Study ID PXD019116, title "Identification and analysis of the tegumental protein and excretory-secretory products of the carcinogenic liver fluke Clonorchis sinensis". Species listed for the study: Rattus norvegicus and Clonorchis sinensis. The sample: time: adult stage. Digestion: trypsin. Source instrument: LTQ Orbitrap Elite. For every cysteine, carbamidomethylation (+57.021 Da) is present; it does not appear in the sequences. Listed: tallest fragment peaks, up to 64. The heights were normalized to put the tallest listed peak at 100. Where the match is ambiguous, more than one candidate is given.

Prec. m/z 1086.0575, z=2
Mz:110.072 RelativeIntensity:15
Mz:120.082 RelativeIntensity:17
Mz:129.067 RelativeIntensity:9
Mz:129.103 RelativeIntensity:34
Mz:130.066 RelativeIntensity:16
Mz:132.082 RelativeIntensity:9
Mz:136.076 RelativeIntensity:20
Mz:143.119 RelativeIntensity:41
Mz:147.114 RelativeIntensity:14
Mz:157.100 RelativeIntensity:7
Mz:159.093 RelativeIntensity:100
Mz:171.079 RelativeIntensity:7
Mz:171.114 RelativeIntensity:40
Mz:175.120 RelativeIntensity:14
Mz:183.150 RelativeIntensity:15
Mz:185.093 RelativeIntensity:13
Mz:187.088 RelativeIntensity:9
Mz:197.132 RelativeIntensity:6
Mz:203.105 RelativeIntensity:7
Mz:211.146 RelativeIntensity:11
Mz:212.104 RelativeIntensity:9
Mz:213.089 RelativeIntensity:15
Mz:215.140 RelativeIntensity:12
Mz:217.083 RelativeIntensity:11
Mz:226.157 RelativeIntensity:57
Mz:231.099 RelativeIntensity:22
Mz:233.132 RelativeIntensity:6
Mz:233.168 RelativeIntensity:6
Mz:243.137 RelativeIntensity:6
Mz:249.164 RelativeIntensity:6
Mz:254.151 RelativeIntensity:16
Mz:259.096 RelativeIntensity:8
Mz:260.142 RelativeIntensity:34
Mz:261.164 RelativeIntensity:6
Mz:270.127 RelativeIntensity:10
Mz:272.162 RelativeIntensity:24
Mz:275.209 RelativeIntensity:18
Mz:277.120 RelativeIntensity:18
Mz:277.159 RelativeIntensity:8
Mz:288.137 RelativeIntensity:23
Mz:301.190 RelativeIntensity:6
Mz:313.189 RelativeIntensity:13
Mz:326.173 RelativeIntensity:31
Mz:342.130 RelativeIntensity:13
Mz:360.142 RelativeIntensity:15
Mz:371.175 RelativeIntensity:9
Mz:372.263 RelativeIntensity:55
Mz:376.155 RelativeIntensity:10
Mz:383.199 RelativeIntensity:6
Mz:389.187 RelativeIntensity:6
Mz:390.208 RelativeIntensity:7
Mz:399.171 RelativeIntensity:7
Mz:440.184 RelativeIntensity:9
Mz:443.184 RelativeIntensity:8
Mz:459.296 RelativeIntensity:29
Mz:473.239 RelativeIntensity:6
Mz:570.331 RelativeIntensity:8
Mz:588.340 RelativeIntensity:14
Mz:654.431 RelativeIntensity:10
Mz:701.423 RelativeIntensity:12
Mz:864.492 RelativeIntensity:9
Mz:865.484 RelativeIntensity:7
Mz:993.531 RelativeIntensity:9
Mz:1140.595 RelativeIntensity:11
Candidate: GITWTEETLFEYLESPKK [99%]
Chemical formula: C101H151N21O32
Calculated mass: 2170.0834 Da
Bonds covered: 11 of 17
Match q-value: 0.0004
Source protein: Cytochrome c (CSKR_102411, A0A419QF28)
Location: 61-78
Taxon: Clonorchis sinensis
Observed mass: 2170.100 Da
Order not fixed by the main ion series: G1-I2, W4-L9
Peaks accounted for: 120.08 = F immonium | 129.10 = y1-H2O | 136.08 = Y immonium | 143.12 = a2 | 147.11 = y1 | 157.10 = internal SP-CO | 159.09 = W immonium | 171.11 = b2 | 185.09 = internal SP | 197.13 = internal IT-H2O | 203.11 = internal TE-CO | 213.09 = internal TE-H2O | 215.14 = internal IT | 217.08 = internal ES | 226.16 = internal PK | 231.10 = internal TE | 243.14 = internal LE | 254.15 = b3-H2O | 259.10 = internal EE | 260.14 = internal TW-CO | 270.13 = internal TW-H2O | 272.16 = b3 | 275.21 = y2 | 277.12 = internal FE | 277.16 = internal YL | 288.14 = internal TW | 313.19 = internal SPK | 342.13 = internal TEE-H2O | 360.14 = internal TEE | 371.18 = internal TWT-H2O | 372.26 = y3 | 389.19 = internal TWT | 390.21 = internal LFE | 440.18 = internal FEY | 459.30 = y4 | 570.33 = y5-H2O | 588.34 = y5 | 701.42 = y6 | 864.49 = y7 | 993.53 = y8 | 1140.60 = y9